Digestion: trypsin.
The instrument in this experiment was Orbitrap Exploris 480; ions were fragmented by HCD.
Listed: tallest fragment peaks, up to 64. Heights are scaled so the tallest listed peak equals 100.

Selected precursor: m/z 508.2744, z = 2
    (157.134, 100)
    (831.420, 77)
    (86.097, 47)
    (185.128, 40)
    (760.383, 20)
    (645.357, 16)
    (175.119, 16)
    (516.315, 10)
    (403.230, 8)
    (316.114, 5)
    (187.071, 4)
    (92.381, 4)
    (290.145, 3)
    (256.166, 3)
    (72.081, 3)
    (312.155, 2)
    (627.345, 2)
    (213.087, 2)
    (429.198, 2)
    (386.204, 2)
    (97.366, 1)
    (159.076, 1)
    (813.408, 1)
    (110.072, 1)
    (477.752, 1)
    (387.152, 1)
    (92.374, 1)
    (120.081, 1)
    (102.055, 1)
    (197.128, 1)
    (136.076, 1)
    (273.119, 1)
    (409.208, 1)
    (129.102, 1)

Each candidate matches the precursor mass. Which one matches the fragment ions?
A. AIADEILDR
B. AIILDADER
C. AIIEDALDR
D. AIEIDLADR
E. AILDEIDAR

Choice A, AIADEILDR.

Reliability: confident
Interpreted peaks: imm(L/I) (86.097) | imm(E) (102.055) | a2 (157.134) | internal AD-CO (159.076) | y1 (175.119) | b2 (185.128) | internal AD (187.071) | b3 (256.166) | y2-NH3 (273.119) | y2 (290.145) | internal ADE (316.114) | y3-NH3 (386.204) | y3 (403.230) | internal IADE (429.198) | y4 (516.315) | y5-H2O (627.345) | y5 (645.357) | y6 (760.383) | y7-H2O (813.408) | y7 (831.420)